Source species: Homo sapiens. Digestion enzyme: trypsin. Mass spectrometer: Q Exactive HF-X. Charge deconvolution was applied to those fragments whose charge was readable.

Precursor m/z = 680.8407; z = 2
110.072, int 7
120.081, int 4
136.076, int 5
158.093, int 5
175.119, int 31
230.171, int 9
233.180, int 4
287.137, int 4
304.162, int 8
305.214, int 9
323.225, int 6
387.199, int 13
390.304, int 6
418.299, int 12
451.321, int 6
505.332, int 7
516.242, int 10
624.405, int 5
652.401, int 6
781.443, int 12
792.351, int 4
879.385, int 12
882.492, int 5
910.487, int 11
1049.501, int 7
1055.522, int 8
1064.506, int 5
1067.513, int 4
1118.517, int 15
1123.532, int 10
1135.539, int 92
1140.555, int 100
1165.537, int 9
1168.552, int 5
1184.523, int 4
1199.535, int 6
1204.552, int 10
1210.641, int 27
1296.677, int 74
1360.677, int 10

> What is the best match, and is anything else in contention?
(tmtpro)-LSFEEM(ox)ER
Confidence: confident, 99%

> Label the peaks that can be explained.
175.119 [y1], 387.199 [y3-CH4SO], 781.443 [b4], 879.385 [y7-CH4SO], 418.299 [b1], 910.487 [b5], 516.242 [y4-CH4SO], 1360.677 [precursor], 305.214 [whole tag], 304.162 [y2], 505.332 [b2], 652.401 [b3], 390.304 [a1], 158.093 [y1-NH3], 882.492 [a5], 1168.552 [b7-H2O], 624.405 [a3], 287.137 [y2-NH3], 120.081 [imm. F], 792.351 [y6-CH4SO]

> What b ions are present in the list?
b1, b2, b3, b4 and b5.

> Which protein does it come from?
Nexilin (NEXN, Q0ZGT2), residues 312 to 319.